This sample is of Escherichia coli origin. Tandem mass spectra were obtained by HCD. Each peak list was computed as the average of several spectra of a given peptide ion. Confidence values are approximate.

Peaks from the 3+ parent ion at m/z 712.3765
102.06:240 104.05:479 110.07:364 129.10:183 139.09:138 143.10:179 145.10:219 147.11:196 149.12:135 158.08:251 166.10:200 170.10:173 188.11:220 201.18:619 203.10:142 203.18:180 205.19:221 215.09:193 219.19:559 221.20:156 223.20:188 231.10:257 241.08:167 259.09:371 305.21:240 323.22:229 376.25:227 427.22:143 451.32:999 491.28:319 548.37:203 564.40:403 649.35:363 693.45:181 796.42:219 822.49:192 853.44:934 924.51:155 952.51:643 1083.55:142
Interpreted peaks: [(451.32, "y1"), (564.40, "y2"), (693.45, "y3"), (822.49, "y4"), (376.25, "b1"), (491.28, "b2"), (649.35, "b4"), (796.42, "b5"), (853.44, "b6"), (952.51, "b7"), (1083.55, "b8"), (924.51, "a7"), (203.10, "internal TE-CO"), (231.10, "internal TE"), (241.08, "internal EE-H2O"), (259.09, "internal EE"), (102.06, "E immonium"), (104.05, "M immonium"), (305.21, "tag ion")]
Candidate: [+304.2054]-ADTGFGVMTEEELK[+304.2054]
Confidence: high
PTMs: an iTRAQ 8-plex tag on the N-terminus and an iTRAQ 8-plex tag on K14; Molecular formula: C79[13C]14H151N21[15N]2O31S; Theoretical neutral mass: 2134.1077 Da; Explained intensity: 57%; From protein: Bifunctional protein HldE (hldE, P76658); Position in protein: 316-329; Taxon: Escherichia coli